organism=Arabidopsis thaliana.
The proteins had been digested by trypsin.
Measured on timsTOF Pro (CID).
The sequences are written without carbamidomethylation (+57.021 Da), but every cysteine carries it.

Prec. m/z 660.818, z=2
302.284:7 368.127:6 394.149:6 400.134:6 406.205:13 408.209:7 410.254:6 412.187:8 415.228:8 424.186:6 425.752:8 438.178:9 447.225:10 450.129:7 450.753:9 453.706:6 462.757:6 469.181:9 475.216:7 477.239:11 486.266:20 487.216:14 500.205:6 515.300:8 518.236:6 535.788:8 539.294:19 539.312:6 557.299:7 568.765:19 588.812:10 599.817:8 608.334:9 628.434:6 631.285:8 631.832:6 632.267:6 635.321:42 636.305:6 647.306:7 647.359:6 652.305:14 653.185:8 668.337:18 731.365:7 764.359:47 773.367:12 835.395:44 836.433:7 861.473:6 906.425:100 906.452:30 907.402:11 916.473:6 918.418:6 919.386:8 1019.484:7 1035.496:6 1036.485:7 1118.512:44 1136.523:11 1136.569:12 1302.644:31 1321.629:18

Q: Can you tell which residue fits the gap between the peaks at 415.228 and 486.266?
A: Difference 71.038, in line with alanine (A) (residue mass 71.037).

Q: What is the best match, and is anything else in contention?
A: LATEAAESAASDGK [0.99]

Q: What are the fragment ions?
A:
906.425  y10
764.359  y8
1118.512  y12-H2O
835.395  y9
486.266  b5
539.294  b6-H2O
568.765  y12 2+
668.337  b7-H2O
652.305  parent-NH3 2+
406.205  y4
773.367  b8
477.239  y5
1136.523  y12
415.228  b4
557.299  b6
453.706  y10 2+
518.236  y11 2+